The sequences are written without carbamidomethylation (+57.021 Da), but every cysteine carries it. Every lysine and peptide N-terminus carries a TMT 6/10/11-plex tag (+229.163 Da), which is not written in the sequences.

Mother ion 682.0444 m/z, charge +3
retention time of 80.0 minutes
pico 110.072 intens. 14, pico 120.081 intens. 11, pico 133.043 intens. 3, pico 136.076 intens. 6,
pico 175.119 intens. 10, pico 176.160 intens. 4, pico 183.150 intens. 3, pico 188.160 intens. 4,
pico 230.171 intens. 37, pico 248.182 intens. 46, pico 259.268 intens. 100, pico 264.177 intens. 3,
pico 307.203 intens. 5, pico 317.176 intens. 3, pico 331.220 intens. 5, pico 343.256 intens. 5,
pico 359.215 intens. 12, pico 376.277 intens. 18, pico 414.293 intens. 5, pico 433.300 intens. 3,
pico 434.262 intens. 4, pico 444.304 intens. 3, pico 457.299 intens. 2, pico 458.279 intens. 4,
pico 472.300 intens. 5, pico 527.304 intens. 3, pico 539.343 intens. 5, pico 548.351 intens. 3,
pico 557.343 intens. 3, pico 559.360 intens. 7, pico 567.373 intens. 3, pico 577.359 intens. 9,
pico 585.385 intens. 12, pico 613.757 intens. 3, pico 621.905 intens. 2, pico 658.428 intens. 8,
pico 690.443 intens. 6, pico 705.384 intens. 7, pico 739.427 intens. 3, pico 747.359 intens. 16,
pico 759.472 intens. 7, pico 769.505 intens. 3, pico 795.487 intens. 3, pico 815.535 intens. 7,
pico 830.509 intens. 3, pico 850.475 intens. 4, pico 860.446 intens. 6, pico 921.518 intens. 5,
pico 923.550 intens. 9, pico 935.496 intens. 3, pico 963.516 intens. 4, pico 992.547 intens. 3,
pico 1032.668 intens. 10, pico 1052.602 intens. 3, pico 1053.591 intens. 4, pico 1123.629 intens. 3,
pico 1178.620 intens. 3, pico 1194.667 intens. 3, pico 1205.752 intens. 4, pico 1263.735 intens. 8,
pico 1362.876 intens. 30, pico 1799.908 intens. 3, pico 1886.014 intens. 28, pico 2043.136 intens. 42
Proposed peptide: IAYLCAAEGAHVLLSAR [99%]
Mods: only the fixed ones; Elemental formula: C88[13C]4H151N24[15N]O25S; Theoretical neutral mass: 2043.1138 Da; Precursor mass error: -1.2 ppm; Intensity explained: 24%; Bond coverage: 13 of 16; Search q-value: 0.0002; From protein: Uncharacterized oxidoreductase YqjQ (yqjQ, P54554); Location: 22-38; Species: Bacillus subtilis
Annotation:
pico 110.072 intens. 14 immonium H, pico 120.081 intens. 11 unassigned, pico 133.043 intens. 3 immonium C(cam), pico 136.076 intens. 6 immonium Y,
pico 175.119 intens. 10 y1, pico 176.160 intens. 4 unassigned, pico 183.150 intens. 3 unassigned, pico 188.160 intens. 4 unassigned,
pico 230.171 intens. 37 intact tag, pico 248.182 intens. 46 unassigned, pico 259.268 intens. 100 unassigned, pico 264.177 intens. 3 unassigned,
pico 307.203 intens. 5 unassigned, pico 317.176 intens. 3 unassigned, pico 331.220 intens. 5 unassigned, pico 343.256 intens. 5 b1,
pico 359.215 intens. 12 unassigned, pico 376.277 intens. 18 unassigned, pico 414.293 intens. 5 b2, pico 433.300 intens. 3 unassigned,
pico 434.262 intens. 4 unassigned, pico 444.304 intens. 3 unassigned, pico 457.299 intens. 2 unassigned, pico 458.279 intens. 4 unassigned,
pico 472.300 intens. 5 unassigned, pico 527.304 intens. 3 unassigned, pico 539.343 intens. 5 unassigned, pico 548.351 intens. 3 unassigned,
pico 557.343 intens. 3 unassigned, pico 559.360 intens. 7 y5, pico 567.373 intens. 3 unassigned, pico 577.359 intens. 9 b3,
pico 585.385 intens. 12 unassigned, pico 613.757 intens. 3 unassigned, pico 621.905 intens. 2 unassigned, pico 658.428 intens. 8 y6,
pico 690.443 intens. 6 b4, pico 705.384 intens. 7 unassigned, pico 739.427 intens. 3 unassigned, pico 747.359 intens. 16 unassigned,
pico 759.472 intens. 7 unassigned, pico 769.505 intens. 3 unassigned, pico 795.487 intens. 3 y7, pico 815.535 intens. 7 unassigned,
pico 830.509 intens. 3 unassigned, pico 850.475 intens. 4 b5, pico 860.446 intens. 6 unassigned, pico 921.518 intens. 5 b6,
pico 923.550 intens. 9 y9, pico 935.496 intens. 3 unassigned, pico 963.516 intens. 4 unassigned, pico 992.547 intens. 3 b7,
pico 1032.668 intens. 10 unassigned, pico 1052.602 intens. 3 y10, pico 1053.591 intens. 4 unassigned, pico 1123.629 intens. 3 y11,
pico 1178.620 intens. 3 b9, pico 1194.667 intens. 3 y12, pico 1205.752 intens. 4 unassigned, pico 1263.735 intens. 8 unassigned,
pico 1362.876 intens. 30 unassigned, pico 1799.908 intens. 3 unassigned, pico 1886.014 intens. 28 unassigned, pico 2043.136 intens. 42 unassigned

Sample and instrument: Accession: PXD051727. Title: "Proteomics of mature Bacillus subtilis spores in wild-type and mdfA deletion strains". The sample was taken from Bacillus subtilis PY79. Conditions of this sample: strain: PY79; material: mature spores; extract: high pH reversed-phase peptide fraction; fraction: 7. The proteins had been digested by trypsin. The spectra were recorded on Orbitrap Fusion.